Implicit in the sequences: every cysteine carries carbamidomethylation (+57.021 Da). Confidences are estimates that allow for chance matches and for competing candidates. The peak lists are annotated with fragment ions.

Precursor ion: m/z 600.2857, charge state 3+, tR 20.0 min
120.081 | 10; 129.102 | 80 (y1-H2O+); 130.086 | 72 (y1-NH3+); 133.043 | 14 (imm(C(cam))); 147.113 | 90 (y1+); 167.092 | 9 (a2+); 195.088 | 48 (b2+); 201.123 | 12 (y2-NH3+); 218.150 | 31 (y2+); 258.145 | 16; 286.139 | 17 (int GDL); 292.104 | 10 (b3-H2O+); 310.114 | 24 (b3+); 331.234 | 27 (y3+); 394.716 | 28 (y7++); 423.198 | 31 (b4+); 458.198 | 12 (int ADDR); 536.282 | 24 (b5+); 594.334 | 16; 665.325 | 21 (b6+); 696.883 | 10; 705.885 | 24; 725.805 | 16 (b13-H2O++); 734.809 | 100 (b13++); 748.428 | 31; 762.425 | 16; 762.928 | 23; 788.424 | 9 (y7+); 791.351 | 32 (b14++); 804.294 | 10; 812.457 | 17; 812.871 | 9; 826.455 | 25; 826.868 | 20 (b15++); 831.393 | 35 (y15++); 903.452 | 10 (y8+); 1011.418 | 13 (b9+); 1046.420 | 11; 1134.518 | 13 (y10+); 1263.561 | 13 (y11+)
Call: HGDLLECADDRADLAK (99%)
Formula: C73H119N23O28S
Theoretical neutral mass: 1797.8316 Da
Mass error: +2.1 ppm
Matched intensity: 79%
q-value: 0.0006
Specificity: one end was not made by the enzyme

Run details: The sample is from Homo sapiens. Recorded for this sample: material: oocyte (single cell); time: metaphase II; treatment: in vivo maturation. The proteins were cleaved with trypsin. Acquired on Q Exactive HF with HCD.